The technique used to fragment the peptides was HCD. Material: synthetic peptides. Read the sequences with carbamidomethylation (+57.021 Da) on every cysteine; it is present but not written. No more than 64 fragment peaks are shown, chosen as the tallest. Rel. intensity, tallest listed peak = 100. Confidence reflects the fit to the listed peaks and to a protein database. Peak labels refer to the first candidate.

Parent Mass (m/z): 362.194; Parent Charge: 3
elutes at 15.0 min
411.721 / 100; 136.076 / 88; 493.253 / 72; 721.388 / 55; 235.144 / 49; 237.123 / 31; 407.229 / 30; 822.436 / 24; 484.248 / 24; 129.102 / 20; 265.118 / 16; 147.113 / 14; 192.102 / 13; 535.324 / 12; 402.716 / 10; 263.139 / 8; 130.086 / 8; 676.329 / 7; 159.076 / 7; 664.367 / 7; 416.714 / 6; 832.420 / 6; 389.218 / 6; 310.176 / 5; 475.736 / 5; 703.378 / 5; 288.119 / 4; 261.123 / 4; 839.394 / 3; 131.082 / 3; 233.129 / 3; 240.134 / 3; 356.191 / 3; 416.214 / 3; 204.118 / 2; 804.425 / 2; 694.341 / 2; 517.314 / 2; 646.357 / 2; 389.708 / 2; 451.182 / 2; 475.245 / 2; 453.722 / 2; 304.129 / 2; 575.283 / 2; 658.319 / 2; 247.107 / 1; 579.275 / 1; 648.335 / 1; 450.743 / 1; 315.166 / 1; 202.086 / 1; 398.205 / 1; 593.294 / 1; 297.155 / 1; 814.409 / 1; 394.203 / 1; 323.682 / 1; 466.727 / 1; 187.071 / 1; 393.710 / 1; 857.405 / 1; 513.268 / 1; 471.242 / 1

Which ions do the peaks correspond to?
y1 +K (147.113); y2 +Y (310.176); y3 +P (407.229); y3^2+ (204.118); y4 +K (535.324); y5 +E (664.367); y6 +G (721.388); y7 +T (822.436); y7^2+ (411.721); y8^2+ +Y (493.253); b2 +VY (263.139); y1-H2O (129.102); y1-NH3 (130.086); y3-H2O (389.218); y4-H2O (517.314); y5-H2O (646.357); y5-H2O^2+ (323.682); y6-H2O (703.378); y7-H2O (804.425); y7-H2O^2+ (402.716); y8-H2O^2+ (484.248); a2 (235.144); precursor-H2O^3+ (356.191); int(TG-CO) (131.082); int(TG) (159.076); int(GE) (187.071); int(PY-CO) (233.129); int(YT-CO) (237.123); int(YT-H2O) (247.107); int(PY) (261.123); int(YT) (265.118); int(TGE) (288.119); int(GEK-H2O) (297.155); int(GEK) (315.166); int(TGEK) (416.214); int(YTGE) (451.182); imm(Y) (136.076)

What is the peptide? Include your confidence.
VYTGEKPYK, probability 0.99

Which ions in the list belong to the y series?
y1, y2, y3, y4, y5, y6, y7 and y8.

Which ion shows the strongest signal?
At m/z 411.721 the ion is y7^2+, which denotes the last 7 residues (TGEKPYK), charge 2+.

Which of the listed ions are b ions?
b2.

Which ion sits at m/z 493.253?
m/z 493.253 represents y8^2+, namely the last 8 residues (YTGEKPYK), charge 2+.